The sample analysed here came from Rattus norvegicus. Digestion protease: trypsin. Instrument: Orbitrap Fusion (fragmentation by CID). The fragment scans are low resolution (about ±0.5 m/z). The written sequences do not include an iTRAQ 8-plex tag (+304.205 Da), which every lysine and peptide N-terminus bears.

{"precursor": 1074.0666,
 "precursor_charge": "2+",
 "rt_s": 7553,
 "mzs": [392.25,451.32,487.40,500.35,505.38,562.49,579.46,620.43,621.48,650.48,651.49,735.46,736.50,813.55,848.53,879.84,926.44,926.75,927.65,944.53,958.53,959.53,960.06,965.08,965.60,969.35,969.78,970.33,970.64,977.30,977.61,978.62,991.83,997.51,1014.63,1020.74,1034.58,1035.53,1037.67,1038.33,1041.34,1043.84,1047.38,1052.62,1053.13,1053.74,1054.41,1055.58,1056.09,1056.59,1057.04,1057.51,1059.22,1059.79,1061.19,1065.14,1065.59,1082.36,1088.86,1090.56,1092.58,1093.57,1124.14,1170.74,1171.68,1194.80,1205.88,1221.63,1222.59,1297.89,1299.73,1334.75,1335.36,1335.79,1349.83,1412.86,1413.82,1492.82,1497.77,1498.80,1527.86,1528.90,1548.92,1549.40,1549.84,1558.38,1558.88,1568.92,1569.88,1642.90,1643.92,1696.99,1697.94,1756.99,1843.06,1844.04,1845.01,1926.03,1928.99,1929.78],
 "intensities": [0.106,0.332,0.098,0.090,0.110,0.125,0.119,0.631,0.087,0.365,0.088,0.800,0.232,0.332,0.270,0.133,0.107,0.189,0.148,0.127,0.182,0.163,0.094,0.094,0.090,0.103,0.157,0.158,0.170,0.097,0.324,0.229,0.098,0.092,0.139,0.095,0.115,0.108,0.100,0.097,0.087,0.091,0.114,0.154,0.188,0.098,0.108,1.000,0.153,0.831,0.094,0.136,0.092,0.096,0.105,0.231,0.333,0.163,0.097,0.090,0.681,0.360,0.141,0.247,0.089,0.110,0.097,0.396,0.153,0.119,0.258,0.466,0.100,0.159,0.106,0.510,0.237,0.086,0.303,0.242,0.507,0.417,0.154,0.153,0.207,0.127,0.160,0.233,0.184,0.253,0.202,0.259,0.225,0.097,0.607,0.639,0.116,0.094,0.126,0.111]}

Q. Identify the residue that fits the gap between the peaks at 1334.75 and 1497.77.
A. gap=163.02; residue=tyrosine (Y); residue mass=163.06

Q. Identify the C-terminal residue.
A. Lysine, symbol K.

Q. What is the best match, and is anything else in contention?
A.
#1 SIDDLEDELYAQK: very strong

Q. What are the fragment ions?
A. 392.25 is b1, 451.32 is y1, 487.40 is b2-18, 505.38 is b2, 579.46 is y2, 620.43 is b3, 621.48 is b3 M+1, 650.48 is y3, 651.49 is y3 M+1, 735.46 is b4, 736.50 is b4 M+1, 813.55 is y4, 848.53 is b5, 926.75 is y5, 977.61 is b6, 978.62 is b6 M+1, 1037.67 is y6-18, 1055.58 is y6, 1065.14 is parent-18^2+, 1092.58 is b7, 1093.57 is b7 M+1, 1170.74 is y7, 1171.68 is y7 M+1, 1221.63 is b8, 1222.59 is b8 M+1, 1299.73 is y8, 1334.75 is b9, 1412.86 is y9, 1413.82 is y9 M+1, 1497.77 is b10, 1498.80 is b10 M+1, 1527.86 is y10, 1528.90 is y10 M+1, 1568.92 is b11, 1569.88 is b11 M+1, 1642.90 is y11, 1643.92 is y11 M+1, 1696.99 is b12, 1697.94 is b12 M+1